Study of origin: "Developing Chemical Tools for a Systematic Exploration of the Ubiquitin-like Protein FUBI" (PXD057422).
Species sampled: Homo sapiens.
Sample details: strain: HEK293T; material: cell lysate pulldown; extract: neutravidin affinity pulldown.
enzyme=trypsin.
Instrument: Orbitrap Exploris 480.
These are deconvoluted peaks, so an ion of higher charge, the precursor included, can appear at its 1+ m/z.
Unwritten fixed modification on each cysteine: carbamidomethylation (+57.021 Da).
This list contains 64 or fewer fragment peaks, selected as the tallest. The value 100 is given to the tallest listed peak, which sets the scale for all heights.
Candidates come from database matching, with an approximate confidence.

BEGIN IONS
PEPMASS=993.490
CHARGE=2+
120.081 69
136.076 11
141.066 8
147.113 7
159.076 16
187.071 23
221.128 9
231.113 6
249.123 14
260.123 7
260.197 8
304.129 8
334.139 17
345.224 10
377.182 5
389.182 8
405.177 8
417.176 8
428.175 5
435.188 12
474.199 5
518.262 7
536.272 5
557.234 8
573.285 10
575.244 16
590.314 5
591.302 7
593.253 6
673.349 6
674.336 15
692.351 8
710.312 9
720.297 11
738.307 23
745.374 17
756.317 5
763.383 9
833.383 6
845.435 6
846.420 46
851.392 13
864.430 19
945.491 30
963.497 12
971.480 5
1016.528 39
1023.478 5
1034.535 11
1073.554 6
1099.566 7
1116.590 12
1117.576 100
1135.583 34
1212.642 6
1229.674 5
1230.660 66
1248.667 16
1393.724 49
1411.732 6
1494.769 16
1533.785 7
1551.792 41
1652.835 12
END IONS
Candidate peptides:
* GEFTGTYITAVTATSN(-nh3)EIK, probability 65%
* another sequence or form, probability 35%
Matched peaks: 120.081 is imm F, 136.076 is imm Y, 147.113 is y1, 159.076 is a2, 187.071 is b2, 221.128 is internal-FT-CO, 231.113 is internal-FT-H2O, 249.123 is internal-FT, 260.123 is internal-TGT, 260.197 is y2, 334.139 is b3, 417.176 is b4-H2O, 435.188 is b4, 474.199 is b5-H2O, 573.285 is y5, 575.244 is b6-H2O, 593.253 is b6, 674.336 is y6, 738.307 is b7-H2O, 745.374 is y7, 756.317 is b7, 846.420 is y8, 851.392 is b8-H2O, 945.491 is y9, 1016.528 is y10, 1023.478 is b10-H2O, 1099.566 is y11-H2O, 1117.576 is y11, 1212.642 is y12-H2O, 1230.660 is y12, 1393.724 is y13, 1494.769 is y14, 1533.785 is y15-H2O, 1551.792 is y15, 1652.835 is y16